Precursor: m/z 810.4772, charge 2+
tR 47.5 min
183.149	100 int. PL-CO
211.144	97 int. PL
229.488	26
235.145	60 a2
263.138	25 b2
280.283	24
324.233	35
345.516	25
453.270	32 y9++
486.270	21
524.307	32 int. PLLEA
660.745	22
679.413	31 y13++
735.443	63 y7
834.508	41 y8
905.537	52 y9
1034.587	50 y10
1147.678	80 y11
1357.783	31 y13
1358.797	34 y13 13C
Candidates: {"YVPLLEAVGLTFVAK": "very likely"}
Modified residues: none
Chemical formula: C79H126N16O20
Mass error: +4.0 ppm
Explained intensity: 83%
Bond coverage: 6 of 14
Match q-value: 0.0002

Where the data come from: Experimental condition: organism: Plasmodium falciparum; strain: NF54; extract: streptavidin pull-down of biotinylated proteins; method: nanoLC-MS/MS Orbitrap Exploris 480 DDA positive mode. Protease used: trypsin. Spectra were acquired by HCD fragmentation.